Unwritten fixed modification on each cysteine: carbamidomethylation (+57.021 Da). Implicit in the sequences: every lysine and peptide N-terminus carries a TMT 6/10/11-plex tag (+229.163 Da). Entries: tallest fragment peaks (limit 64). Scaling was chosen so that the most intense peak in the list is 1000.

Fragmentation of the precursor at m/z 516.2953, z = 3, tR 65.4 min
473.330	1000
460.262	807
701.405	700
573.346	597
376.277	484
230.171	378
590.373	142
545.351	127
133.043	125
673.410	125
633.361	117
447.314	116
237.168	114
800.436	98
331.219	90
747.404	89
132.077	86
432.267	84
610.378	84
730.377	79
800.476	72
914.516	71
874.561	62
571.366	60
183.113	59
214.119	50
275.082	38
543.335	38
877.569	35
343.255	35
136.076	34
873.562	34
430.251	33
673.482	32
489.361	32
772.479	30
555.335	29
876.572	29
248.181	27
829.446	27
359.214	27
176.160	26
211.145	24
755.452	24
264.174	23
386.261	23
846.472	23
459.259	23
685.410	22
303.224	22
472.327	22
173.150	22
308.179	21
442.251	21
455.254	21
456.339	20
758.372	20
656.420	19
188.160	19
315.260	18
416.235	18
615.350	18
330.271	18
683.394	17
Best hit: TEIQVNCPK
Confidence: 99%
Modifications: only the fixed ones; Molecular formula: C61[13C]8H117N15[15N]2O20S; Calculated monoisotopic mass: 1545.8591 Da; Intensity explained: 79%; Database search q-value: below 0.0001; Source protein: Synaptophysin-like protein 1 (Sypl1, O09117); Protein positions: 58-66; Neutral mass: 1545.864 Da; Order not fixed by the main ion series: none
Peak assignments: 133.043 (imm(C(cam))) | 214.119 (internal-VN) | 230.171 (intact tag) | 237.168 (y2^2) | 275.082 (internal-NC) | 303.224 (a1) | 331.219 (b1) | 376.277 (y1) | 432.267 (a2) | 442.251 (b2-H2O) | 460.262 (b2) | 473.330 (y2) | 545.351 (a3) | 555.335 (b3-H2O) | 573.346 (b3) | 615.350 (y3-H2O) | 633.361 (y3) | 673.410 (a4) | 683.394 (b4-H2O) | 701.405 (b4) | 730.377 (y4-NH3) | 747.404 (y4) | 772.479 (a5) | 800.476 (b5) | 829.446 (y5-NH3) | 846.472 (y5) | 914.516 (b6)

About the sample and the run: Sample origin: Mus musculus. Sample details: material: spinal cord, Triton X-100 insoluble fraction; extract: 0.5% Triton X-100 insoluble fraction. Peptides were generated by digestion with trypsin. Spectra from Orbitrap Fusion Lumos.